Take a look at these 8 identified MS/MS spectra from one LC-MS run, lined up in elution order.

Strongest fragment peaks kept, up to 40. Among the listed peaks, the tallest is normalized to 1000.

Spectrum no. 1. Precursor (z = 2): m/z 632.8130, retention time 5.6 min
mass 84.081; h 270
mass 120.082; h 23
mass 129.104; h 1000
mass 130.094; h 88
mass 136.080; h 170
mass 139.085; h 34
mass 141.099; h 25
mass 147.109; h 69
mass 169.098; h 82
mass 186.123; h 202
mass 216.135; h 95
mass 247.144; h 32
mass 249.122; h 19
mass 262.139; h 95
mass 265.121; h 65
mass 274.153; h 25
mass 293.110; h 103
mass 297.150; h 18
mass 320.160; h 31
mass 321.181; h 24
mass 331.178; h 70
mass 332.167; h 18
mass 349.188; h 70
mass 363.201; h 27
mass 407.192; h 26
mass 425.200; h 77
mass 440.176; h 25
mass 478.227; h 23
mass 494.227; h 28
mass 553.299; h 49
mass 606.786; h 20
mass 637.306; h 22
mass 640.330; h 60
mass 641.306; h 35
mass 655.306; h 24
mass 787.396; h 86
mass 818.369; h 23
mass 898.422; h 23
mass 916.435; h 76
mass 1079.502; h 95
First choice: GKYEFSKYDK, 0.99
Measured neutral mass: 1263.611 Da
Stretches of unproven order: G1-K2
Fragment assignments:
84.081  imm K-NH3
120.082  imm F
129.104  y1-H2O
147.109  y1
169.098  b2-NH3
186.123  b2
262.139  y2
331.178  b3-H2O
332.167  b3-NH3
349.188  b3
363.201  internal-FSK
407.192  y3-H2O
425.200  y3
440.176  internal-YEF
478.227  b4
494.227  internal-SKYD
553.299  y4
640.330  y5
787.396  y6
898.422  y7-H2O
916.435  y7
1079.502  y8

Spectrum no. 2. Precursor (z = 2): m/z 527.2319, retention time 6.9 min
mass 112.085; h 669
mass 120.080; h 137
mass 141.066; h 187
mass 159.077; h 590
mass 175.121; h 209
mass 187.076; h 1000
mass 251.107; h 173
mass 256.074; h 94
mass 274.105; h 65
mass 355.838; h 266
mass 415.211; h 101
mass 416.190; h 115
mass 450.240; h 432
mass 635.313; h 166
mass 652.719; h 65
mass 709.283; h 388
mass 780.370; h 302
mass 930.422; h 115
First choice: DASAGSDFQR, 0.90
Measured neutral mass: 1052.449 Da
Stretches of unproven order: D1-A2, A4-Q9
Fragment assignments:
120.080  imm F
159.077  a2
175.121  y1
187.076  b2
274.105  b3
780.370  y7

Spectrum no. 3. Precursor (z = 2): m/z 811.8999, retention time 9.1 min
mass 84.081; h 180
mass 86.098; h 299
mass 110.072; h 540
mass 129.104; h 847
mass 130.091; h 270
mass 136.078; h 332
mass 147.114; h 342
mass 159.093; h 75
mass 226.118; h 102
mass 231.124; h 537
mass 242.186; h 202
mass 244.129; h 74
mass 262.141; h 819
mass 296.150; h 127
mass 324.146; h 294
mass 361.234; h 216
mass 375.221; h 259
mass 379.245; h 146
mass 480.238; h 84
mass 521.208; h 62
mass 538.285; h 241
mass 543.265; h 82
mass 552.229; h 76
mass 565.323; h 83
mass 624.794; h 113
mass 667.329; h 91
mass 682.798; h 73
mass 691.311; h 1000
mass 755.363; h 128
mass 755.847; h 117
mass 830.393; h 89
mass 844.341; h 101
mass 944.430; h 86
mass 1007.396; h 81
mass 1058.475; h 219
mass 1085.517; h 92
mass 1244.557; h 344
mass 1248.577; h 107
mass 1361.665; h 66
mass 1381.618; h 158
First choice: IKHWNNYEYIDK, 0.99
Measured neutral mass: 1621.785 Da
Stretches of unproven order: none
Fragment assignments:
84.081  imm K-NH3
86.098  imm L/I
110.072  imm H
129.104  y1-H2O
136.078  imm Y
147.114  y1
159.093  imm W
242.186  b2
244.129  y2-H2O
262.141  y2
296.150  internal-HW-CO
324.146  internal-HW
361.234  b3-H2O
375.221  y3
379.245  b3
538.285  y4
543.265  b8 2+
552.229  internal-HWNN
565.323  b4
624.794  b9 2+
667.329  y5
682.798  y10-NH3 2+
691.311  y10 2+
755.363  y11 2+
830.393  y6
944.430  y7
1058.475  y8
1085.517  b8
1244.557  y9
1248.577  b9
1361.665  b10
1381.618  y10

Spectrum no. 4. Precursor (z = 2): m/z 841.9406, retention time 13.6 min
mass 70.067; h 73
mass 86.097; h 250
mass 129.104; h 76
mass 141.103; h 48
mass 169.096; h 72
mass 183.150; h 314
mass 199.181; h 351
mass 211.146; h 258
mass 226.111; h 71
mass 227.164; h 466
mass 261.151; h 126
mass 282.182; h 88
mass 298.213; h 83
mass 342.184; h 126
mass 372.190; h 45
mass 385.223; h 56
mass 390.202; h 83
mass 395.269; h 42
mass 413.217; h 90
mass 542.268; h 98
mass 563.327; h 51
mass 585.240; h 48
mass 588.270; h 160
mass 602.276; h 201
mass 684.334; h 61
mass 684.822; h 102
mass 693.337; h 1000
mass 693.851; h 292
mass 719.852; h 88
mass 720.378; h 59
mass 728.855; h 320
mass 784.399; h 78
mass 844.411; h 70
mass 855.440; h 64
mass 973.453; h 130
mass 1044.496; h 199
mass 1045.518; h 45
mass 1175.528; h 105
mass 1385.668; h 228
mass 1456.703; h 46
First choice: LLAPLMAENKPDENK, 0.99
Measured neutral mass: 1681.867 Da
Stretches of unproven order: P4-L5, N9-K10, P11-K15
Fragment assignments:
86.097  imm L/I
129.104  y1-H2O
141.103  internal-AP-CO
169.096  internal-AP
183.150  internal-PL-CO
199.181  a2
211.146  internal-PL
282.182  internal-LAP
298.213  b3
342.184  internal-PLM
372.190  y3-H2O
395.269  internal-LAPL
413.217  internal-APLM
542.268  internal-PLMAE
588.270  y10 2+
602.276  y5
684.334  y12-H2O 2+
684.822  y12-NH3 2+
693.337  y12 2+
719.852  y13-H2O 2+
728.855  y13 2+
844.411  y7
973.453  y8
1044.496  y9
1175.528  y10
1385.668  y12
1456.703  y13

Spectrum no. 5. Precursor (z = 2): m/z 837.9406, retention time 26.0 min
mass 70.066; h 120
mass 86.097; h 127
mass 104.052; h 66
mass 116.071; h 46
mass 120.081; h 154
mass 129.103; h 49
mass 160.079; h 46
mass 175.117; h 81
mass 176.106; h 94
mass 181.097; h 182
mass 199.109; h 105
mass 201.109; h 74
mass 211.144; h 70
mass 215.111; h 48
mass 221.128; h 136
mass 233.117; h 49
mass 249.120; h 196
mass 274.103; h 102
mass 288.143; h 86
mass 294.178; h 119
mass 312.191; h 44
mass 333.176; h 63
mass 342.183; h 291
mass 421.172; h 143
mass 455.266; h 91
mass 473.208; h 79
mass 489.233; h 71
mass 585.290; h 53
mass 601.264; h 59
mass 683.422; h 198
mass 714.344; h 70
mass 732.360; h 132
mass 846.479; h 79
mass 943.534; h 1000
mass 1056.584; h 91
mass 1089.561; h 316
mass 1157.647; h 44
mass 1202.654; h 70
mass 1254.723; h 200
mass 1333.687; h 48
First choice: MPIMLPNQEIFVSR, 0.90
Measured neutral mass: 1673.867 Da
Stretches of unproven order: M1-I3, P6-S13
Fragment assignments:
70.066  imm P
86.097  imm L/I
104.052  imm M
120.081  imm F
175.117  y1
201.109  a2
342.183  b3
455.266  internal-PIML
1089.561  y9
1202.654  y10
1333.687  y11

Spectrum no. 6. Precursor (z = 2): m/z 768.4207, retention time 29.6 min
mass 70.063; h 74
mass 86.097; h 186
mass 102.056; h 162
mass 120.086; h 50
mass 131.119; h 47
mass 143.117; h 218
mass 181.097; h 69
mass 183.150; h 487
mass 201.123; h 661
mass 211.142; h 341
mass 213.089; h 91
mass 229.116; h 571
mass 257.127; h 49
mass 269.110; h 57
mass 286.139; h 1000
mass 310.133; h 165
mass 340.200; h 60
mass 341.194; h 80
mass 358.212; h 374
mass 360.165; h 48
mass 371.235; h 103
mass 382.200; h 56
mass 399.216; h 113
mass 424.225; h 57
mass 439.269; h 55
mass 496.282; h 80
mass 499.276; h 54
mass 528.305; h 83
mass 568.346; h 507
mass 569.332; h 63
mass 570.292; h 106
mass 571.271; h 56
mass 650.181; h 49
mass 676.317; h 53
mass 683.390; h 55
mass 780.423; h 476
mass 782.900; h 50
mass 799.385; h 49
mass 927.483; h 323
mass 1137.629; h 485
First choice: DIGLPIFPDPLPNK, 0.99
Measured neutral mass: 1534.827 Da
Stretches of unproven order: D1-I2, P10-L11, P12-K14
Fragment assignments:
70.063  imm P
86.097  imm L/I
183.150  internal-LP-CO
201.123  a2
211.142  internal-LP
213.089  internal-PD
229.116  b2
286.139  b3
340.200  y3-H2O
341.194  y3-NH3
358.212  y3
371.235  a4
382.200  y7-NH3 2+
399.216  b4
496.282  b5
568.346  y5
569.332  y10 2+
570.292  internal-PIFPD
683.390  y6
780.423  y7
927.483  y8
1137.629  y10

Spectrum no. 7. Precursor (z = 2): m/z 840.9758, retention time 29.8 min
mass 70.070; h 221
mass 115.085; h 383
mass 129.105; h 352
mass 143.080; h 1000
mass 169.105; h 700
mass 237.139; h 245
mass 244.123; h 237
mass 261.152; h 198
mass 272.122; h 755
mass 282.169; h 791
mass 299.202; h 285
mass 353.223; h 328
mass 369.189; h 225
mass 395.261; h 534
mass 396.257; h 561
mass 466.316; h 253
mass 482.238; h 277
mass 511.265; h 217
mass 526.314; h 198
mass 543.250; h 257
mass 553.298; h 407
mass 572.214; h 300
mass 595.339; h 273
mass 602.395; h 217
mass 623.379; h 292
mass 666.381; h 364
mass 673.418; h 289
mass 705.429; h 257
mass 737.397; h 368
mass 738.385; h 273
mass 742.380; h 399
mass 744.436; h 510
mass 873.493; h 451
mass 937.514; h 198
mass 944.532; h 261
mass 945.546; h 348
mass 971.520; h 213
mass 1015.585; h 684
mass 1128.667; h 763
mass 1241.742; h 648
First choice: AAEPALLAAEAALQTIK, 0.99
Measured neutral mass: 1679.937 Da
Stretches of unproven order: L13-K17
Fragment assignments:
115.085  a2
129.105  y1-H2O
143.080  b2
244.123  a3
272.122  b3
369.189  b4
395.261  internal-PALL
553.298  b6
602.395  y5
666.381  b7
673.418  y6
705.429  y14 2+
737.397  b8
744.436  y7
873.493  y8
937.514  b10
944.532  y9
1015.585  y10
1128.667  y11
1241.742  y12

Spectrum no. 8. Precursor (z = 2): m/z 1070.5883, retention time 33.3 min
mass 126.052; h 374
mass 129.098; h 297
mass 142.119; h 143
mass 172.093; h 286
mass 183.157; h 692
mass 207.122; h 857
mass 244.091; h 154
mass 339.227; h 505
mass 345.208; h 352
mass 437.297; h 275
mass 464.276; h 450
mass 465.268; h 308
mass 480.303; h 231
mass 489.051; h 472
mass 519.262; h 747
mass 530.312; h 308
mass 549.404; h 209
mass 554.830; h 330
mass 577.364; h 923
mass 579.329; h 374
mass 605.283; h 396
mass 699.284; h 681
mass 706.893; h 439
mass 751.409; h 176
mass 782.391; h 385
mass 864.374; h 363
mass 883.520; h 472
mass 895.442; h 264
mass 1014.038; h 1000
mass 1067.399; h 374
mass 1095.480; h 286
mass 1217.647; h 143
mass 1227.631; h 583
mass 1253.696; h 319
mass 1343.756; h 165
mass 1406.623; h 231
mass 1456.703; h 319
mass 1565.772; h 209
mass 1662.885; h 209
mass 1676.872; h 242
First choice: LPPGVLPDVMLIGSYQIEAK, 0.90
Measured neutral mass: 2139.162 Da
Stretches of unproven order: P2-V5, P7-I12, G13-K20
Fragment assignments:
129.098  y1-H2O
464.276  b5
577.364  b6
782.391  y14 2+
895.442  y8
1014.038  y19 2+
1662.885  b16-H2O
1676.872  y15

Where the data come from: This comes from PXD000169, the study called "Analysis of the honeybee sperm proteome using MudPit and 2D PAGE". The sample analysed here came from Apis mellifera. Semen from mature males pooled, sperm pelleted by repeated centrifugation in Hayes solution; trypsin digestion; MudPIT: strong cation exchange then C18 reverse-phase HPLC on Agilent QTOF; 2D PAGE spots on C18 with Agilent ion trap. Recorded for this sample: material: sperm; time: adult male, 2-3 weeks after emergence; method: MudPIT, strong cation exchange then C18, Agilent QTOF. Proteins were digested with trypsin.